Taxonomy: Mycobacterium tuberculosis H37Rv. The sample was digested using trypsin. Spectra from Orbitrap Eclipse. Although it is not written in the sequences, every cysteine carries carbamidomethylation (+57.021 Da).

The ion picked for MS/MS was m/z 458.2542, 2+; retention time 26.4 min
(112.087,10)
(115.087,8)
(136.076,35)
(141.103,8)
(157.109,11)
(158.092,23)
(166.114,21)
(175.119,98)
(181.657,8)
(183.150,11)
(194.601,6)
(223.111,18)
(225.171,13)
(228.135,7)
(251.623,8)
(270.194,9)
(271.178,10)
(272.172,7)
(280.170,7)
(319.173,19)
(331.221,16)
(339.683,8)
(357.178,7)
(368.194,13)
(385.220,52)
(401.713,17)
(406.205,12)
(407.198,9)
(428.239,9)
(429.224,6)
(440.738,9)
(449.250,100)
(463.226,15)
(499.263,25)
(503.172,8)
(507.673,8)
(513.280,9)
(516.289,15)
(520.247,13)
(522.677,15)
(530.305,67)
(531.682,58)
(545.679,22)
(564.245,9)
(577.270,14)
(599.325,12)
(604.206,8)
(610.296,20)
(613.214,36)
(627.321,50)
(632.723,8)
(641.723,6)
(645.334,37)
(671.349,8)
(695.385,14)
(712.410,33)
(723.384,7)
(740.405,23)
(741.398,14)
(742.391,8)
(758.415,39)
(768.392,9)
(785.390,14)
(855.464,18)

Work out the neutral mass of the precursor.
It comes to 914.494 Da, via (m/z − 1.00728) × 2.

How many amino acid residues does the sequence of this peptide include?
7 amino acid residues.

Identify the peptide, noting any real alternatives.
INELDRR [98%]

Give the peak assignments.
  175.119 y1
  331.221 y2
  280.170 y4²⁺
  401.713 y6²⁺
  228.135 b2
  357.178 b3
  157.109 y1-H2O
  158.092 y1-NH3
  428.239 y3-H2O
  429.224 y3-NH3
  671.349 y5-NH3
  785.390 y6-NH3
  723.384 b6-H2O
  449.250 p-H2O²⁺
  112.087 R-NH3 immonium
Probable co-eluting peptide: RIDNQLR, charge 2, m/z 457.76; its peaks: b2 270.194, b3 385.220, b4 499.263, y4 530.305, b5 627.321, y5 645.334, b6 740.405, y6 758.415